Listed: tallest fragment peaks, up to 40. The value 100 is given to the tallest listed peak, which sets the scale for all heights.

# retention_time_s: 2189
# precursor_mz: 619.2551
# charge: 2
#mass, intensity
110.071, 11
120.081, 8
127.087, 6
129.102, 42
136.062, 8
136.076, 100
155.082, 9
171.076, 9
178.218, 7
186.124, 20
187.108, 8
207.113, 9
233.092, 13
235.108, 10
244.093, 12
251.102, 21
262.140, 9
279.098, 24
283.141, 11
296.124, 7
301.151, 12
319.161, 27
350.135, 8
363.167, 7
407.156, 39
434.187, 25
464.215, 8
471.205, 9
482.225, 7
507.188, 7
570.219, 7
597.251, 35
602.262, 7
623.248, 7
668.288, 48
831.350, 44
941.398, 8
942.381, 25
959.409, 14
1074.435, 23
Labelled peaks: 482.23 -> y4, 597.25 -> y5 +D, 831.35 -> y7 +AY, 244.09 -> b2 +DQ, 407.16 -> b3 +Y, 941.40 -> b8, 471.21 -> b8^2, 279.10 -> y2-18, 464.22 -> y4-18, 623.25 -> b5-18, 186.12 -> internal GK, 207.11 -> internal YA-28, 235.11 -> internal YA, 301.15 -> internal DGK, 350.14 -> internal AYD, 363.17 -> internal QYA, 136.08 -> imm. Y
Match: DQYAYDGKDY (more likely than not) / DQYYADGKDY (less likely)
These differ by one swap of neighbours.
Neutral mass: 1236.496 Da

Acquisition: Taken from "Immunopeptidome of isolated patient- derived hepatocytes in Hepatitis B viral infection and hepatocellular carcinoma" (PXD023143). The origin of the sample is Homo sapiens. Experimental condition: extract: HLA-I bound peptides (immunoprecipitation). Which protease was used? None; the peptides were measured undigested. Tandem mass spectra were obtained on Orbitrap Fusion Lumos by means of HCD fragmentation.